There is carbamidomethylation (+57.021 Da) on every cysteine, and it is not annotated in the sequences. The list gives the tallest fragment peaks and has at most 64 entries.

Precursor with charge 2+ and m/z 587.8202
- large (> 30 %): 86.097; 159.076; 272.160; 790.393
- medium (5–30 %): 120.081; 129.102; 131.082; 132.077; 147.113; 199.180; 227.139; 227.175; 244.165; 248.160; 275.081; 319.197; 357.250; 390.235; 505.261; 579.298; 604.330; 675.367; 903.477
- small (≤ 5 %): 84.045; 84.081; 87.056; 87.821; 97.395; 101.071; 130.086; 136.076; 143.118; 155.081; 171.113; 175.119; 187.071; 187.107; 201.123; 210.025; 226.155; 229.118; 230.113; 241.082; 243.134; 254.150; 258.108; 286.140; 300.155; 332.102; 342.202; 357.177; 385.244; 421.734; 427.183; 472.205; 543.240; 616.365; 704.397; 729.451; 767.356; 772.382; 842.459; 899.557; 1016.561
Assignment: SALIDAVDAATK
Confidence: high, 99%
PTMs: none; Chemical formula: C50H87N13O19; Mass error: +1.5 ppm; Matched intensity: 78%; Bonds covered: 10 of 11; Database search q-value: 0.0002; Source protein: Pyrroline-5-carboxylate reductase (PLOB_00000491, A0ABN8MNV9); Residues whose order the peaks leave open: S1-A2
What each peak is:
* 147.113 = y1
* 248.160 = y2
* 319.197 = y3
* 390.235 = y4
* 505.261 = y5
* 604.330 = y6
* 675.367 = y7
* 790.393 = y8
* 903.477 = y9
* 1016.561 = y10
* 159.076 = b2
* 272.160 = b3
* 385.244 = b4
* 129.102 = y1-H2O
* 130.086 = y1-NH3
* 772.382 = y8-H2O
* 254.150 = b3-H2O
* 131.082 = a2
* 244.165 = a3
* 357.250 = a4
* 143.118 = int. AV-CO
* 171.113 = int. AV
* 187.071 = int. DA
* 199.180 = int. LI-CO
* 201.123 = int. ID-CO
* 227.175 = int. LI
* 229.118 = int. ID
* 258.108 = int. DAA
* 286.140 = int. DAV
* 300.155 = int. IDA
* 342.202 = int. LID
* 357.177 = int. AVDA
* 84.081 = imm K-NH3
* 86.097 = imm L/I

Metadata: The sample derives from Porites lobata. Conditions of this sample: material: coral fragment; extract: host S9 post-mitochondrial protein fraction, tryptic digest. Proteins were cut into peptides with trypsin. Acquisition: HCD on Q Exactive.